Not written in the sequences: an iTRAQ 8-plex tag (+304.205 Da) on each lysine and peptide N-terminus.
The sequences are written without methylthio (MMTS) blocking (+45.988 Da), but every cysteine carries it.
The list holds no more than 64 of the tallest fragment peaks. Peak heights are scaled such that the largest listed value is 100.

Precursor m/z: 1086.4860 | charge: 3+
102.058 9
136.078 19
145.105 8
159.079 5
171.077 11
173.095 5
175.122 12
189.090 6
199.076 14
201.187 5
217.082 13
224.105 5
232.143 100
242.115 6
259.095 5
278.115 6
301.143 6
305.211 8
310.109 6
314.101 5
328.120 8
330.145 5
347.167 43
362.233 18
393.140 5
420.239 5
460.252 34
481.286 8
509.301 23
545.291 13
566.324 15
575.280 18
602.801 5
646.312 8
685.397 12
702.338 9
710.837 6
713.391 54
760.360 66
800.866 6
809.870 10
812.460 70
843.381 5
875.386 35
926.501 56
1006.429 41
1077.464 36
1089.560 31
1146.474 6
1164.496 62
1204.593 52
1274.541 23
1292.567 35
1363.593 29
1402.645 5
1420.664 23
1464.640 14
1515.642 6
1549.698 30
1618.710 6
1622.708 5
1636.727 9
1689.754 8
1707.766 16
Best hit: GFGFVNYDSEEAASTAQSAM(+15.99)DGQDLNGR [strong]
PTMs: oxidation on M20; Precursor mass error: -4.9 ppm; Explained intensity: 44%; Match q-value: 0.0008; Source protein: RRM domain-containing protein (LLUT_LOCUS29101, A0AAV1Y205); Residues: 75-102; Measured neutral mass: 3256.436 Da; Order not shown by the fragments: S9-E10, A12-N26, G27-R28
Peak annotations:
102.058 9 none
136.078 19 immonium Y
145.105 8 none
159.079 5 none
171.077 11 none
173.095 5 none
175.122 12 none
189.090 6 none
199.076 14 none
201.187 5 none
217.082 13 int SE
224.105 5 none
232.143 100 y2
242.115 6 none
259.095 5 none
278.115 6 int NY
301.143 6 none
305.211 8 intact tag
310.109 6 none
314.101 5 none
328.120 8 none
330.145 5 none
347.167 43 none
362.233 18 b1
393.140 5 int NYD
420.239 5 none
460.252 34 none
481.286 8 none
509.301 23 b2
545.291 13 none
566.324 15 b3
575.280 18 none
602.801 5 none
646.312 8 none
685.397 12 a4
702.338 9 none
710.837 6 none
713.391 54 b4
760.360 66 none
800.866 6 none
809.870 10 none
812.460 70 b5
843.381 5 none
875.386 35 none
926.501 56 b6
1006.429 41 none
1077.464 36 none
1089.560 31 b7
1146.474 6 none
1164.496 62 none
1204.593 52 b8
1274.541 23 none
1292.567 35 none
1363.593 29 none
1402.645 5 b10-H2O
1420.664 23 b10
1464.640 14 none
1515.642 6 none
1549.698 30 b11
1618.710 6 none
1622.708 5 none
1636.727 9 none
1689.754 8 none
1707.766 16 none

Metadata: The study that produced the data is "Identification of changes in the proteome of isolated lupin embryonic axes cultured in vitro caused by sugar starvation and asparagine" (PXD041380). Species listed for the study: Lupinus albus and Lupinus mutabilis. The study asks how sugar starvation and asparagine feeding change the proteome of lupin embryonic axes, with a focus on lipid breakdown, peroxisomes and autophagy. Embryonic axes of white lupin and Andean lupin were isolated from imbibed seeds and cultured for 96 h in the dark on Heller medium with or without 60 mM sucrose, each with or without 35 mM asparagine. Proteins were compared by multiplexed iTRAQ labelling in three independent experiments. The sample: material: embryonic axes; time: 96 h in vitro culture; medium: Heller medium. Proteins were subjected to digestion with trypsin. What were the spectra measured on? Q Exactive.